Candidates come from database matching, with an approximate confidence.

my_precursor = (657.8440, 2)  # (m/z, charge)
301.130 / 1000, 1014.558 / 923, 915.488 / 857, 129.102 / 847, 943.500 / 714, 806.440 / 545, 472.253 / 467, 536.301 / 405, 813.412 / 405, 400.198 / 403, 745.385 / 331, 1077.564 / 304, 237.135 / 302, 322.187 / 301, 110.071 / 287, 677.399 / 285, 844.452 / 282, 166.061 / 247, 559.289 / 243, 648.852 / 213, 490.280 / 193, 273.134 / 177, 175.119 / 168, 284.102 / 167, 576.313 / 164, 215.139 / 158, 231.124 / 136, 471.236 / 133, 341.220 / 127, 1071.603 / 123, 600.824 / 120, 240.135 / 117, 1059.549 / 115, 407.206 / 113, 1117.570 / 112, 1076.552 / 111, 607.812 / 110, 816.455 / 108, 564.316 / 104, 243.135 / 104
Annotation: 175.119 y1 +R | 745.385 y7 | 844.452 y8 +V | 915.488 y9 +A | 1014.558 y10 +V | 576.313 y11++ +H | 301.130 b2 +YH | 400.198 b3 +V | 471.236 b4 +A | 273.134 a2 | 341.220 internal-VAVA | 110.071 imm(H)
Possible sequences:
#1 YHVAVAEAGELR (very strong)
Formula: C58H91N17O18; Intensity explained: 40%; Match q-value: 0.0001; Protein's organism: Mus musculus; Observed mass: 1313.673 Da

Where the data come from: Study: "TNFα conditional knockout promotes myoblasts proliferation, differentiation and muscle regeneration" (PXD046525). Species of origin: Mus musculus. Experimental condition: material: primary myoblasts; genotype: floxed control (Tnf flox); time: 2 days differentiation; extract: cytoplasmic protein fraction. Proteins were cut into peptides with trypsin. Mass spectrometer: Orbitrap Exploris 480. Fragmentation method: HCD.